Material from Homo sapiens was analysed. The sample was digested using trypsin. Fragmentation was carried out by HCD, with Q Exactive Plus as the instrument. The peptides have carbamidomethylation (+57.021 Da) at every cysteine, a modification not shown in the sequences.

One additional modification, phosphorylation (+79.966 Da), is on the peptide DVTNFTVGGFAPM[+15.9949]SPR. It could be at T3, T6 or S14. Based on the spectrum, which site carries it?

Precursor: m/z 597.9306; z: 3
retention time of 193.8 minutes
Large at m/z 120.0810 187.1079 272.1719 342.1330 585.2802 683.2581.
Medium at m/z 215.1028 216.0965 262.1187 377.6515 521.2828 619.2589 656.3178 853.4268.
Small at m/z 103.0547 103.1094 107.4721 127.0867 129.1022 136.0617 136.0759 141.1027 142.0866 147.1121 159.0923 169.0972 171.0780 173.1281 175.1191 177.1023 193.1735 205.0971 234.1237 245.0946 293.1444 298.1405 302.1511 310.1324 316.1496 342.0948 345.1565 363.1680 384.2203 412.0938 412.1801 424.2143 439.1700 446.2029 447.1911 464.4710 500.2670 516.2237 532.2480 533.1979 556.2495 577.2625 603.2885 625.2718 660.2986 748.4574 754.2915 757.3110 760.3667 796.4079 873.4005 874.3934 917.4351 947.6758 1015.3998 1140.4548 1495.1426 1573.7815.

S14 carries the modification: DVTNFTVGGFAPM[+15.9949]S[+79.9663]PR. The evidence from y5++ at 342.1330, y6++ at 377.6515 and y5 at 683.2581 fits S14 and not T6. A modification at S14 accounts for y5++ at 342.1330, y6++ at 377.6515 and y5 at 683.2581, whereas one at T3 does not.

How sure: confident, 99%
Assignments:
- y1, 175.12
- y2, 272.17
- y3, 439.17
- y5, 683.26
- y5++, 342.13
- y6, 754.29
- y6++, 377.65
- y9, 1015.40
- b2, 215.10
- b3, 316.15
- b5, 577.26
- y5-H3PO4, 585.28
- y5-CH4SO, 619.26
- y5-H3PO4++, 293.14
- y5-CH4SO++, 310.13
- y6-H3PO4, 656.32
- y9-H3PO4, 917.44
- b3-H2O, 298.14
- b4-H2O, 412.18
- b6-H2O, 660.30
- b9-NH3, 874.39
- a2, 187.11
- internal AP-CO, 141.10
- internal AP, 169.10
- internal GF-CO, 177.10
- internal GF, 205.10
- internal TN, 216.10
- internal NF-CO, 234.12
- internal PM[+15.9949], 245.09
- internal NF, 262.12
- internal TNF-H2O, 345.16
- internal TNF, 363.17
- internal PM[+15.9949]S[+79.9663], 412.09
- immonium F, 120.08